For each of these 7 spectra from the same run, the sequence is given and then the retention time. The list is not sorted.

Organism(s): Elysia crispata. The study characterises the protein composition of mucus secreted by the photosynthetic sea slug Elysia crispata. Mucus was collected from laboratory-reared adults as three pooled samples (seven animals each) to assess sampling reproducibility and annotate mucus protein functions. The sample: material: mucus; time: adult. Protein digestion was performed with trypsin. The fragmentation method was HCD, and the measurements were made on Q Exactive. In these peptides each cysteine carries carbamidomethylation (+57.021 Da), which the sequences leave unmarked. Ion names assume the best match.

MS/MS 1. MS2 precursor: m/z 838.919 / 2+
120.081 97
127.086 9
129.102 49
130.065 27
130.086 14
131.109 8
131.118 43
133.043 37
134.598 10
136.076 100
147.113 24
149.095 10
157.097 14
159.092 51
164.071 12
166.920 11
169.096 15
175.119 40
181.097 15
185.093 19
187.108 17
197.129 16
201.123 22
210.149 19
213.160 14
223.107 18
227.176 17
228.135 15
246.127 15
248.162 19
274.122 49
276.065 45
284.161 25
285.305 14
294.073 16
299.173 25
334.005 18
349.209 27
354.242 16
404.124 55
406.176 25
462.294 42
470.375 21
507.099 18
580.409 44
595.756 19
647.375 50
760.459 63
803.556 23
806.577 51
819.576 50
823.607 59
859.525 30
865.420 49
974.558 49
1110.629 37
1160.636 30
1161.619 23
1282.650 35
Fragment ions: y1-H2O = 129.102, y1-NH3 = 130.086, imm. C(cam) = 133.043, y1 = 147.113, imm. W = 159.092, a2 = 246.127, y2 = 248.162, b2 = 274.122, int(LGQ) = 299.173, y3 = 349.209, int(CDQ) = 404.124, y4 = 462.294, y6 = 647.375, y7 = 760.459, y8 = 859.525, y9 = 974.558, y10 = 1160.636
ID: ICDQWDVLGQLTTK, probability 99%
tR = 68.0 min

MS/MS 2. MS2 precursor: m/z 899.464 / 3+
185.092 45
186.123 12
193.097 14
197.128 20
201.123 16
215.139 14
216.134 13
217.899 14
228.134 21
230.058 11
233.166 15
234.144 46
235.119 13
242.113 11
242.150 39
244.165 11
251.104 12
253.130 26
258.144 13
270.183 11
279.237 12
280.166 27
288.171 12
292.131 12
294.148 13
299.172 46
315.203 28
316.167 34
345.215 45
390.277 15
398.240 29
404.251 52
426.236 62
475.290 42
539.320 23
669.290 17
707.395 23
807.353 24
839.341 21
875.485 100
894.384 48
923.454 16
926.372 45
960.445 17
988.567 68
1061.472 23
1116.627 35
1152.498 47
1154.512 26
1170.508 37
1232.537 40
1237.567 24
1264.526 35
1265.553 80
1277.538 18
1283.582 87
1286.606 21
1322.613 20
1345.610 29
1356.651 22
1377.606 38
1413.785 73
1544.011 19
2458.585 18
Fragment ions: int(PS) = 185.092, int(TI-H2O) = 197.128, int(SI) = 201.123, int(TI) = 215.139, y2-H2O = 216.134, int(QV) = 228.134, y2 = 234.144, int(LQ) = 242.150, int(GIS) = 258.144, b3 = 299.172, y7 2+ = 345.215, b4 = 398.240, y4 = 404.251, int(PSLQ) = 426.236, y5 = 475.290, int(PSLQL) = 539.320, y14 2+ = 707.395, y9 = 875.485, b8 = 923.454, y10 = 988.567, y11 = 1116.627, b10-H2O = 1152.498, b10 = 1170.508, b11 = 1283.582, y14 = 1413.785
ID: GLQVVEHCCSIPSLQLGETIAGISK, probability 99%
tR = 67.1 min

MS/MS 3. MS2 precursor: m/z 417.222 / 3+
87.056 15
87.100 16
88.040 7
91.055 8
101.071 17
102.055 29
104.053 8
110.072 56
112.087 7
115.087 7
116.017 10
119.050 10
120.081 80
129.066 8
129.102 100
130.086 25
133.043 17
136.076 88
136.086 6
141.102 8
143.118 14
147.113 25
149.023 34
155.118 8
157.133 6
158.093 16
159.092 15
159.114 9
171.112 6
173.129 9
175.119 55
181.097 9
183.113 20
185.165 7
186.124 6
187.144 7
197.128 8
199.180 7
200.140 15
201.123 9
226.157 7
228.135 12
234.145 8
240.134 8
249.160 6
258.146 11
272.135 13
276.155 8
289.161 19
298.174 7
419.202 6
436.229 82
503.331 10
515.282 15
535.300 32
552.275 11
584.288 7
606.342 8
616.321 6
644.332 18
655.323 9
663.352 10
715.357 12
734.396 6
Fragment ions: imm. N = 87.056, imm. D = 88.040, imm. E = 102.055, imm. R-NH3 = 112.087, imm. F = 120.081, b3-H2O 2+ = 141.102, y1-NH3 = 158.093, y1 = 175.119, b5 2+ = 258.146, y2-NH3 = 272.135, y2 = 289.161, y3-NH3 = 419.202, y3 = 436.229, b5 = 515.282, y4 = 535.300, y10-H2O 2+ = 552.275, y5 = 606.342, b6 = 644.332, b7 = 715.357
ID: KLGTDEAVFNR, probability 99%
tR = 23.0 min

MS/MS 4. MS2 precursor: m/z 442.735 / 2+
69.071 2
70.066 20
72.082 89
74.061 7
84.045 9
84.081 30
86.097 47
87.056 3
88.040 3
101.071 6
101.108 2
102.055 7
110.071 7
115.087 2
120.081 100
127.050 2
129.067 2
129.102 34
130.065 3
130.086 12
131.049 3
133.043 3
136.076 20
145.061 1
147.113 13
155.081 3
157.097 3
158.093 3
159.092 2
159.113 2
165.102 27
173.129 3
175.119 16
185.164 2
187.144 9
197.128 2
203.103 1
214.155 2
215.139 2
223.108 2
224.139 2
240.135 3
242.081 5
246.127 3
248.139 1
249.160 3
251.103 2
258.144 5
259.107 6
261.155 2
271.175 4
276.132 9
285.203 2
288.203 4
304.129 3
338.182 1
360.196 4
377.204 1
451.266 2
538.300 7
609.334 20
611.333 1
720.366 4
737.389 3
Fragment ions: imm. Q-NH3 = 84.045, imm. L/I = 86.097, imm. Q = 101.071, imm. F = 120.081, imm. Y = 136.076, y1-NH3 = 158.093, y1 = 175.119, int(SY-CO) = 223.108, a2 = 248.139, int(SY) = 251.103, b2-NH3 = 259.107, y2-NH3 = 271.175, b2 = 276.132, y2 = 288.203, y6-H2O 2+ = 360.196, y3 = 451.266, y4 = 538.300, y5 = 609.334, y6-NH3 = 720.366, y6 = 737.389
ID: FQASYIR, probability 99%
tR = 24.0 min

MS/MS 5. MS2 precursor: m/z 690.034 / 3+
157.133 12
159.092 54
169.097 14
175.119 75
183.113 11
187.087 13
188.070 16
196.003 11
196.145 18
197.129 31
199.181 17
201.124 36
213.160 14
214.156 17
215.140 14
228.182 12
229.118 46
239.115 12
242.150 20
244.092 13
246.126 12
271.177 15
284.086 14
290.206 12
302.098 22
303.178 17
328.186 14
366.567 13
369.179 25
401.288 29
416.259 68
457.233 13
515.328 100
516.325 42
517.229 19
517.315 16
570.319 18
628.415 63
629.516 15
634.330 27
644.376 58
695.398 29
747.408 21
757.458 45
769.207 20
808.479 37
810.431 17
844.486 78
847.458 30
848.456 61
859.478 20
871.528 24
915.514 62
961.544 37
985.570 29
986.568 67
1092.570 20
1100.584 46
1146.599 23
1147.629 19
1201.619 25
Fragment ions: y1 = 175.119, y2-NH3 = 271.177, y3 = 401.288, y5 = 644.376, y6 = 757.458, y7 = 844.486, y8 = 915.514, y9 = 986.568, y10 = 1146.599
ID: LKQEYFLCAASLQDLIR, probability 99%
tR = 72.2 min

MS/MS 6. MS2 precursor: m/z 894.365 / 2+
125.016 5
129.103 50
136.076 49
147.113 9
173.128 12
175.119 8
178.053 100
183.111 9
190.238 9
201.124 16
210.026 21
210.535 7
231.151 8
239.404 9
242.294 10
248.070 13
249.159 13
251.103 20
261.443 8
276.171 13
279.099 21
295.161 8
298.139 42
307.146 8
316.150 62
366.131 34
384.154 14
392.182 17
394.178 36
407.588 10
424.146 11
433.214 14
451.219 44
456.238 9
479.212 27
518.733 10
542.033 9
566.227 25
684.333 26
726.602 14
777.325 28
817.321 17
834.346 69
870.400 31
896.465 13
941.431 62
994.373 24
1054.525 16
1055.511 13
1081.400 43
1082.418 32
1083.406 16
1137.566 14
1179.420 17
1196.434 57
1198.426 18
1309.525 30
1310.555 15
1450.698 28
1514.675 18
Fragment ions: y1-H2O = 129.103, imm. Y = 136.076, y1 = 147.113, a2 = 173.128, b2-H2O = 183.111, b2 = 201.124, int(SC) = 248.070, int(DY-CO) = 251.103, int(DY) = 279.099, b3-H2O = 298.139, y2 = 307.146, b3 = 316.150, int(SDY) = 366.131, int(PNGD) = 384.154, int(DYL) = 392.182, y3 = 394.178, a4 = 451.219, b4 = 479.212, y5 = 566.227, y7 = 777.325, y8-NH3 = 817.321, y8 = 834.346, y9 = 994.373, y10 = 1081.400, y11-NH3 = 1179.420, y11 = 1196.434, y12 = 1309.525
ID: LSDYLDSCGPNGDSCK, probability 99%
tR = 31.5 min

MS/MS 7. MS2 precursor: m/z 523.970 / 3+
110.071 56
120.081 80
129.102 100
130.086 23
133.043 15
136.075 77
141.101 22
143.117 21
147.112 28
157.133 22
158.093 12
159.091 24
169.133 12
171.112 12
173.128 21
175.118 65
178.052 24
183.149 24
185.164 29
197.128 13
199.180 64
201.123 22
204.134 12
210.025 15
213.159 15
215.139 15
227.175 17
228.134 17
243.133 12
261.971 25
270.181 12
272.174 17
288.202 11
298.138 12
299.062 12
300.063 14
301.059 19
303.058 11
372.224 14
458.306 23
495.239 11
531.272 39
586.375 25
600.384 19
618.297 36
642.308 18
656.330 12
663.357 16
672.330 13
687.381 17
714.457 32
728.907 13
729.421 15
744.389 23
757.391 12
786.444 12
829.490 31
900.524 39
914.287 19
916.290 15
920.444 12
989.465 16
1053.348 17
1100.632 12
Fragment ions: y1-NH3 = 158.093, y1 = 175.118, a2 = 199.180, b2 = 227.175, y2 = 288.202, y4 = 458.306, y12-H2O 2+ = 663.357, y6 = 714.457, y13 2+ = 728.907, y7 = 829.490, y8 = 900.524, y10 = 1100.632
ID: ILQDSLADKQGLLR, probability 99%
tR = 38.4 min